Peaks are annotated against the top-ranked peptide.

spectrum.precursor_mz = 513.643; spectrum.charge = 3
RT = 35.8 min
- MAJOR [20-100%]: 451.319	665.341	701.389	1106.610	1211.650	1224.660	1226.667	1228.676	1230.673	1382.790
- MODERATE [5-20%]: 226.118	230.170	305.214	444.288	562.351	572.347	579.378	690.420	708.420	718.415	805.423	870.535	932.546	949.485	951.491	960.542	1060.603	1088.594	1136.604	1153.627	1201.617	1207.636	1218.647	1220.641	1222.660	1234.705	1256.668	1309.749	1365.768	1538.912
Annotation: {"451.32": "y1 +K[+304.2071]", "579.38": "y2 +Q", "708.42": "y3 +E", "718.42": "b3 +[+304.2071]-RQE", "960.54": "b5 +IE", "1088.59": "b6 +Q", "562.35": "y2-NH3", "1060.60": "y6-H2O", "572.35": "b2-NH3", "701.39": "b3-NH3", "690.42": "a3", "932.55": "a5", "1538.91": "p", "305.21": "intact tag"}
Best hit: [+304.2071]-RQEIEQK[+304.2071]
ID confidence: 0.99
Next best: none
PTMs: a TMTpro tag on the N-terminus and a TMTpro tag on K7
Theoretical neutral mass: 1537.9073 Da
Bond coverage: 4 of 6
From protein: Pinin (Pnn, O35691)
Residues: 169-175
Organism: Mus musculus
Precursor neutral mass: 1537.907 Da
Order taken from the database: R1-E3

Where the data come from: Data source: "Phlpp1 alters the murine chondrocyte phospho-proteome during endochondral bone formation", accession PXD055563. Taxonomy: Mus musculus. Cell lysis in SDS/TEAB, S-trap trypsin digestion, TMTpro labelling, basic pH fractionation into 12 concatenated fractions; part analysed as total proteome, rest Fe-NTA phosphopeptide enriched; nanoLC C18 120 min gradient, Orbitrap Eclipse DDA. Sample details: material: chondrocytes; extract: total protein (unenriched); fraction: 11. enzyme=trypsin.